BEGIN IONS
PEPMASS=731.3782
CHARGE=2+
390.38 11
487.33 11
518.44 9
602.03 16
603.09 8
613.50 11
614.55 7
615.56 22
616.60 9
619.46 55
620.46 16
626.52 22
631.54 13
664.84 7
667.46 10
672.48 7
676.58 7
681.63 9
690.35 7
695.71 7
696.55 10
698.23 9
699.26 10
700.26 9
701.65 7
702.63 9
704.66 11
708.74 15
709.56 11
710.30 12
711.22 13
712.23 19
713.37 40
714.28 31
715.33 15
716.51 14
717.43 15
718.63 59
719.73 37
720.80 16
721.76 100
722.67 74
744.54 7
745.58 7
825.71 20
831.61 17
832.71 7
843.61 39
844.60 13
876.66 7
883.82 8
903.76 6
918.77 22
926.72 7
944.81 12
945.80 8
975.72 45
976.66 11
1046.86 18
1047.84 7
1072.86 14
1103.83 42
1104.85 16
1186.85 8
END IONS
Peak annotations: 390.38 (y(3)), 487.33 (b(6)), 518.44 (y(4)), 602.03 (y(12)++), 613.50 (b(8)-H2O), 619.46 (y(5)), 620.46 (y(5) isotope), 631.54 (b(8)), 667.46 (y(13)++), 701.65 (y(6)-NH3), 718.63 (y(6)), 744.54 (b(9)), 825.71 (b(10)-H2O), 831.61 (y(7)), 832.71 (y(7) isotope), 843.61 (b(10)), 844.60 (b(10) isotope), 918.77 (y(8)), 926.72 (b(11)-H2O), 944.81 (b(11)), 945.80 (b(11) isotope), 975.72 (y(9)), 976.66 (y(9) isotope), 1046.86 (y(10)), 1047.84 (y(10) isotope), 1072.86 (b(12)), 1103.83 (y(11)), 1104.85 (y(11) isotope), 1186.85 (b(13))
Leading candidate: GAMVGAGSLVTQNTR
Estimated confidence: 0.99
Theoretical neutral mass: 1460.7406 Da | Matched intensity: 46% | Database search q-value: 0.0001 | Protein match: Gamma carbonic anhydrase (SELMODRAFT_145865, D8RCC3) | Observed mass: 1460.742 Da

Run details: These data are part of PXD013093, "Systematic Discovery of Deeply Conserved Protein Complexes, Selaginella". organism=Selaginella moellendorffii. Experimental condition: run type: fraction series; material: green tissue; extract: native protein extract, size exclusion chromatography; fraction: SEC fraction 20. Enzymatic digestion was performed using trypsin. Instrument = Orbitrap Fusion Lumos. Fragments were measured at unit resolution, so match them within 0.5 m/z.